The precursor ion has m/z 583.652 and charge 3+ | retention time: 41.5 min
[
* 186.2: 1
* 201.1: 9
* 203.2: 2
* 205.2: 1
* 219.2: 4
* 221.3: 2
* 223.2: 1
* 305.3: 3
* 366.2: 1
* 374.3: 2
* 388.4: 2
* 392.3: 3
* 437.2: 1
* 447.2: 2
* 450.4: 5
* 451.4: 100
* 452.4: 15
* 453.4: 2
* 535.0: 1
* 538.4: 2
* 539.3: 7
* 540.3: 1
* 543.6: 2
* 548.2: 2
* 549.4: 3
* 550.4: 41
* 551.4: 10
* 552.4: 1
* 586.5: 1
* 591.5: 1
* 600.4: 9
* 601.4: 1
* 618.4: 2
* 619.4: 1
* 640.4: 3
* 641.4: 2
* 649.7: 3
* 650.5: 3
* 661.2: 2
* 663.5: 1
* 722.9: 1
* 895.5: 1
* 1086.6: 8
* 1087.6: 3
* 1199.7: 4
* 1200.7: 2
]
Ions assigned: {"451.4": "y1 +K(itraq8)", "550.4": "y2 +V", "392.3": "b1 +(itraq8)-S", "539.3": "b2 +F", "640.4": "b3 +T", "1086.6": "b7", "1199.7": "b8 +L", "600.4": "b8²⁺", "452.4": "y1 13C", "540.3": "b2 13C", "551.4": "y2 13C", "1087.6": "b7 13C", "1200.7": "b8 13C"}
Plausible peptides:
1. (itraq8)-SFTSEDDLVK(itraq8) - 0.99
Modified residues: an iTRAQ 8-plex tag on the N-terminus and an iTRAQ 8-plex tag on K10; Molecular formula: C63[13C]14H125N17[15N]2O26; Calculated monoisotopic mass: 1747.9454 Da; Explained intensity: 75%; Backbone bonds with an ion: 6 of 9; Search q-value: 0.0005; From protein: AP-3 complex subunit beta (Ap3b1, A0ABK0LIE5); Protein positions: 522-531; Measured neutral mass: 1747.934 Da

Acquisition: The sample was taken from Rattus rattus. Conditions of this sample: material: INS-1E insulinoma cells; strain: INS-1E. Enzyme used for proteolysis: trypsin. These are CID spectra acquired on LTQ Orbitrap Velos. Low-resolution MS/MS; allow 0.5 m/z on fragment masses.